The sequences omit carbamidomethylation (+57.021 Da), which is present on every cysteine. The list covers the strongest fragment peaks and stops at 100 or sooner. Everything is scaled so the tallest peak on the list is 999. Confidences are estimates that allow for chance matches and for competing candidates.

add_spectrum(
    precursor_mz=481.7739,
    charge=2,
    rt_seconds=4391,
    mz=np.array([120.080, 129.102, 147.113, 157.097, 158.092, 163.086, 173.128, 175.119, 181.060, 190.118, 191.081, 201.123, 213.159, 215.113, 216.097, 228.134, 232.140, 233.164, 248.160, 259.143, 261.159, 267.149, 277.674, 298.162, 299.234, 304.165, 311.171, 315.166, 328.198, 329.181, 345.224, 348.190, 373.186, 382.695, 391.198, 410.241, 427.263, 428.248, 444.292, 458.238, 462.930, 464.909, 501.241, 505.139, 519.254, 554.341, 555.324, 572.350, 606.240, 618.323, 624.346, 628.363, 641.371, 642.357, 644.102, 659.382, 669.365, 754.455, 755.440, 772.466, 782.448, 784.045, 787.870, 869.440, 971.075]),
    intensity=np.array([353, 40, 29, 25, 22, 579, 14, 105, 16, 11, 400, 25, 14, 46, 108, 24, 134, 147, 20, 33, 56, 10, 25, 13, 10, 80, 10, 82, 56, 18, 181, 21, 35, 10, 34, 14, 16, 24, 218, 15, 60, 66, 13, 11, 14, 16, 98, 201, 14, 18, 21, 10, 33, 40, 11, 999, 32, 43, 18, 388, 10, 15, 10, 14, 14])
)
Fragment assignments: {"120.080": "imm F", "158.092": "y1-NH3", "163.086": "a1", "173.128": "internal LS-CO", "175.119": "y1", "191.081": "b1", "201.123": "internal LS", "213.159": "internal VL", "215.113": "y2-NH3", "216.097": "internal SQ", "228.134": "internal QV", "232.140": "y2", "304.165": "b2", "311.171": "internal LSQ-H2O", "315.166": "internal SQV", "328.198": "y3-NH3", "329.181": "internal LSQ", "345.224": "y3", "373.186": "b3-H2O", "391.198": "b3", "427.263": "y4-NH3", "428.248": "internal LSQV", "444.292": "y4", "501.241": "b4-H2O", "519.254": "b4", "555.324": "y5-NH3", "572.350": "y5", "618.323": "b5", "641.371": "y6-H2O", "642.357": "y6-NH3", "659.382": "y6", "754.455": "y7-H2O", "755.440": "y7-NH3", "772.466": "y7"}
Best hit: (carb)-FLSQVLGR (0.99)
Modified residues: carbamylation on the N-terminus; Monoisotopic mass: 961.5345 Da; Intensity explained: 85%; From protein: V-type proton ATPase 116 kDa subunit a 3 (TCIRG1, Q13488); Location: 277-284; Observed mass: 961.533 Da; Order taken from the database: none

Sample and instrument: The sample was obtained from Homo sapiens. Experimental condition: clinical group: histologically normal; time: adult; material: monocytes; extract: basic reversed-phase peptide fractionation; method: basic reversed-phase fractionation, LTQ Orbitrap Elite; fraction: 06. The digestion used trypsin. Peptide fragmentation: HCD.